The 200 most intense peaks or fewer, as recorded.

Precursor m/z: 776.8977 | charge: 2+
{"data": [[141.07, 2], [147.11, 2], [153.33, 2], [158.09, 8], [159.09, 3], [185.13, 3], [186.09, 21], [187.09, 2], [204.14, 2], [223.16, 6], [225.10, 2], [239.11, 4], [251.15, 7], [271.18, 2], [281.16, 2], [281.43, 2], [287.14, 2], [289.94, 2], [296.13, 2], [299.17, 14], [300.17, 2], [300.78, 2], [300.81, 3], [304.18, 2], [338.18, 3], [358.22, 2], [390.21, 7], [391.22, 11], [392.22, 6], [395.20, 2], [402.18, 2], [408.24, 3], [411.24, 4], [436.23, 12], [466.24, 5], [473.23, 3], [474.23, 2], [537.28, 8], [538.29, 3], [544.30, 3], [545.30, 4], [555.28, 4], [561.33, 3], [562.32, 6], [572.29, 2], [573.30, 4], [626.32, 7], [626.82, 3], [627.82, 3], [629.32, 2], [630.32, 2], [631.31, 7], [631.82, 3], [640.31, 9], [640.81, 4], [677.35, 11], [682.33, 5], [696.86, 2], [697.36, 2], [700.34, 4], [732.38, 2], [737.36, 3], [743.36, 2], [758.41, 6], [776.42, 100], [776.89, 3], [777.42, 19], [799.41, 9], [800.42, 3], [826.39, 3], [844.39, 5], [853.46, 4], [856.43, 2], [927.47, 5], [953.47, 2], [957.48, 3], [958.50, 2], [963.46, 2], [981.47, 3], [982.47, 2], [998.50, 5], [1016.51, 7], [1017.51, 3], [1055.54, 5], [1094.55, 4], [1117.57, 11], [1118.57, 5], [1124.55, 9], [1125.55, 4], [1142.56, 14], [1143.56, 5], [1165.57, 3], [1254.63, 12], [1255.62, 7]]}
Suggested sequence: NAIHTYVQAGSHIAA (confidence 99%)
PTMs: none | Elemental formula: C68H105N21O21 | Theoretical neutral mass: 1551.7794 Da | Error: +0.9 ppm | Bond coverage: 13 of 14 | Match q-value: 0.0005
Peaks accounted for:
158.09 a2
185.13 internal AI
186.09 b2
187.09 b2 M+1
223.16 internal IH-CO
225.10 internal SH
239.11 internal HT
251.15 internal IH
271.18 a3
281.16 b3-H2O
299.17 b3
300.17 b3 M+1
338.18 internal SHI
395.20 internal GSHI
402.18 internal HTY
408.24 a4
411.24 y4
436.23 b4
537.28 b5
538.29 b5 M+1
555.28 y6
626.32 y7
631.31 b12-H2O²⁺
631.82 b12-H2O²⁺ M+1
640.31 b12²⁺
640.81 b12²⁺ M+1
682.33 b6-H2O
696.86 b13²⁺
697.36 b13²⁺ M+1
700.34 b6
732.38 b14²⁺
737.36 y8-NH3
799.41 b7
800.42 b7 M+1
853.46 y9
927.47 b8
998.50 b9
1016.51 y10
1055.54 b10
1117.57 y11
1118.57 y11 M+1
1124.55 b11-H2O
1125.55 b11-H2O M+1
1142.56 b11
1143.56 b11 M+1
1254.63 y12
1255.62 y12 M+1

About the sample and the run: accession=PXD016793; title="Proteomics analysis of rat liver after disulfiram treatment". Species of origin: Rattus norvegicus. The study asks how long-term dietary disulfiram changes the liver proteome in relation to its anti-obesity effects. Male Sprague-Dawley rats were fed standard diet alone or supplemented with a low or high dose of disulfiram for 12 weeks (8 per group). Livers were analysed by label-free proteomics. The sample: strain: Sprague-Dawley; material: liver; treatment: disulfiram; dose: 100 mg/kg body weight; medium: standard diet; time: 12 weeks. Proteins were digested with trypsin. Acquisition: HCD on Q Exactive.